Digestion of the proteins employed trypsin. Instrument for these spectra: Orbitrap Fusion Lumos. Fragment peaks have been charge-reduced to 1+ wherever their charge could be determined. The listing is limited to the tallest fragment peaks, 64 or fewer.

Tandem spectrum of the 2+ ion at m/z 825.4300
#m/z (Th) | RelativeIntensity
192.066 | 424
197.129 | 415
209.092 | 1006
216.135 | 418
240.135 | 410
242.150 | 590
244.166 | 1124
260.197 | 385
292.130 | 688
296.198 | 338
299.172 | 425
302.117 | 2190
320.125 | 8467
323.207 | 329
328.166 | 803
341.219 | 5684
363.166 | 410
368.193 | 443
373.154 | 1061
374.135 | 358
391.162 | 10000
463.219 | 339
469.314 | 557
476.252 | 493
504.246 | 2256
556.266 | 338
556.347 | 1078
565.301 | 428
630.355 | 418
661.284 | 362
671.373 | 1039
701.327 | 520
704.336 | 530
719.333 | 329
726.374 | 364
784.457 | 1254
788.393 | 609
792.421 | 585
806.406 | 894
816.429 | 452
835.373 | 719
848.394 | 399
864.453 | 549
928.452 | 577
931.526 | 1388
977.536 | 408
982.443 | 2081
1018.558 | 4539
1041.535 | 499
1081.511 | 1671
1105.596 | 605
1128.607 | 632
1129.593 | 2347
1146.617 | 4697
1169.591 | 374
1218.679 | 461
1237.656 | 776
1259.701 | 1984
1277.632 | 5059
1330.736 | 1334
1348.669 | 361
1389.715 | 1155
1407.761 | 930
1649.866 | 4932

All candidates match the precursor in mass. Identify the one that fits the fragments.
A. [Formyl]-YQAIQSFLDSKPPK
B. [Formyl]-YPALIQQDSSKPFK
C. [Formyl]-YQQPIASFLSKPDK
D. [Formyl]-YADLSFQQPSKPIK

Option A: [Formyl]-YQAIQSFLDSKPPK.

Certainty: highly likely, 85%
Fragment ions: [(244.17, "y2"), (341.22, "y3"), (469.31, "y4"), (556.35, "y5"), (671.37, "y6"), (784.46, "y7"), (931.53, "y8"), (1018.56, "y9"), (1146.62, "y10"), (1259.70, "y11"), (630.36, "y11++"), (1330.74, "y12"), (192.07, "b1"), (320.13, "b2"), (391.16, "b3"), (504.25, "b4"), (719.33, "b6"), (323.21, "y3-H2O"), (1128.61, "y10-H2O"), (1129.59, "y10-NH3"), (565.30, "y10-NH3++"), (302.12, "b2-H2O"), (373.15, "b3-H2O"), (374.14, "b3-NH3"), (701.33, "b6-H2O"), (848.39, "b7-H2O"), (292.13, "a2"), (363.17, "a3"), (476.25, "a4"), (816.43, "precursor-H2O++"), (1649.87, "precursor"), (216.14, "internal SK"), (242.15, "internal IQ"), (463.22, "internal SFLD")]